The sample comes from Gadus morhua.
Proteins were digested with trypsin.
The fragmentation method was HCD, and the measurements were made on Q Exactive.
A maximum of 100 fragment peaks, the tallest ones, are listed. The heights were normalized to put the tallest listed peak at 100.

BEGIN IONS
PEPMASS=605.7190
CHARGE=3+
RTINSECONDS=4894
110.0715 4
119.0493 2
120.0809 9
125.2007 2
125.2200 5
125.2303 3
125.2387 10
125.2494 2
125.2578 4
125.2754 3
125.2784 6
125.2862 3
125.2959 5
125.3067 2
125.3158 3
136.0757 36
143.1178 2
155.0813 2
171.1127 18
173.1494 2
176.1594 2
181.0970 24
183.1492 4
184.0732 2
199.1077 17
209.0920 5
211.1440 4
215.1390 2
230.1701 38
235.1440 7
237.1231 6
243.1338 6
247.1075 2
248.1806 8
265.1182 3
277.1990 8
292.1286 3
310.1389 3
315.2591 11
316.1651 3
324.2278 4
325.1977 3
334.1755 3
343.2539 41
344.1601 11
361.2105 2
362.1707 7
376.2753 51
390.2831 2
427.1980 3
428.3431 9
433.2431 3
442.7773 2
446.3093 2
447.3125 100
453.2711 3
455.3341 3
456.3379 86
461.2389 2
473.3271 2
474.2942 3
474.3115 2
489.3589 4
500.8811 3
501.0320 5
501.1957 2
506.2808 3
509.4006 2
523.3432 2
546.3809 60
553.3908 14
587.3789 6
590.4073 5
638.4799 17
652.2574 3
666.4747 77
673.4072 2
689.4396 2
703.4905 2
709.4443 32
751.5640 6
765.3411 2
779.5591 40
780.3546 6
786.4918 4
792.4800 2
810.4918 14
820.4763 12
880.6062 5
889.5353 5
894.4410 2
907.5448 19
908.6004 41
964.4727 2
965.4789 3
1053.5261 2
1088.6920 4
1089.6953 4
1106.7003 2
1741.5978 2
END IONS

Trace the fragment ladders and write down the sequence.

The precursor at m/z 605.7190, charge 3+, has a neutral mass of 1814.135 Da.

The y series goes from the C-terminus, and its starting value is water plus a proton (19.018):
y1 376.2753: +357.2575 = K(+229.16)
y2 447.3125: +71.0372 = A
y3 546.3809: +99.0684 = V
y4 709.4443: +163.0634 = Y
y5 810.4918: +101.0475 = T
y6 907.5448: +97.0530 = P
Final y -> MH+: 907.60 = a gap (residues unknown)

b ladder from the N-terminus, baseline proton = 1.007:
b1 343.2539: +342.2466 = L/I with the terminal +229.16
b2 456.3379: +113.0840 = L/I
b3 553.3908: +97.0529 = P
b4 666.4747: +113.0839 = L/I
b5 779.5591: +113.0844 = L/I
b6 908.6004: +129.0413 = E
b8 1106.7003: +198.0999 = a gap that fits P + T (order open)

Peptide match (+229.16)-LLPILEPTYVAK(+229.16); calc. mass 1814.132 Da. These steps cannot tell L from I.

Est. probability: 99%
Annotation: 376.2753 [y1]; 447.3125 [y2]; 546.3809 [y3]; 709.4443 [y4]; 810.4918 [y5]; 907.5448 [y6]; 343.2539 [b1]; 456.3379 [b2]; 553.3908 [b3]; 666.4747 [b4]; 779.5591 [b5]; 908.6004 [b6]; 1106.7003 [b8]; 792.4800 [y5-H2O]; 889.5353 [y6-H2O]; 1088.6920 [b8-H2O]; 315.2591 [a1]; 428.3431 [a2]; 638.4799 [a4]; 751.5640 [a5]; 880.6062 [a6]; 143.1178 [int VA-CO]; 171.1127 [int VA]; 181.0970 [int PT-H2O]; 183.1492 [int LP-CO]; 199.1077 [int PT]; 211.1440 [int LP]; 215.1390 [int LE-CO]; 237.1231 [int TY-CO]; 243.1338 [int LE]; 247.1075 [int TY-H2O]; 265.1182 [int TY]; 324.2278 [int LPI]; 334.1755 [int YVA]; 344.1601 [int PTY-H2O]; 362.1707 [int PTY]; 453.2711 [int PILE]; 461.2389 [int PTYV]; 136.0757 [imm(Y)]; 230.1701 [intact tag]; 1089.6953 [b8-H2O+i]